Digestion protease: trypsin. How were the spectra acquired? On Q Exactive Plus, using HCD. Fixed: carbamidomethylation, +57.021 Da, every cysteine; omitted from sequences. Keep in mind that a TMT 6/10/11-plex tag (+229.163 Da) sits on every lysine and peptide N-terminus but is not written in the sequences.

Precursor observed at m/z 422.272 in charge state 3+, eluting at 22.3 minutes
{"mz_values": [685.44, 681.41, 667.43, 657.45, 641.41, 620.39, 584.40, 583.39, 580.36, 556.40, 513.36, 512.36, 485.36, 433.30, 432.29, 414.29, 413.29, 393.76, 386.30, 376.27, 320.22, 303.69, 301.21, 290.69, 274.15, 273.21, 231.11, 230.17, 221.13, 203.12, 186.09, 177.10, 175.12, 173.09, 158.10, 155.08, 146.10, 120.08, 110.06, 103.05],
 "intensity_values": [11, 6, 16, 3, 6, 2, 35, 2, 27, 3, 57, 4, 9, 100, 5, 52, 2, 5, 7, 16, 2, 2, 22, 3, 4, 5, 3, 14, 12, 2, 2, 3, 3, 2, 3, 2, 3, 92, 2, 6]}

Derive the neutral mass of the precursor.
It is 1263.794 Da, since (m/z − 1.00728) × 3 gives that value.

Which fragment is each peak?
120.08 imm(F), 155.08 int AT-H2O, 173.09 int AT, 230.17 cleaved tag, 273.21 a1, 290.69 y3²⁺, 301.21 b1, 376.27 y1, 386.30 a2, 414.29 b2, 433.30 y2, 485.36 a3, 513.36 b3, 556.40 a4, 580.36 y3, 584.40 b4, 657.45 a5, 667.43 b5-H2O, 681.41 y4, 685.44 b5

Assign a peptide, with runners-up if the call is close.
{"ALVATFGK": "confident, 99%"}

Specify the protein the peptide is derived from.
Large ribosomal subunit protein uL4 (rplD, A0A222ETN7), residues 136 to 143.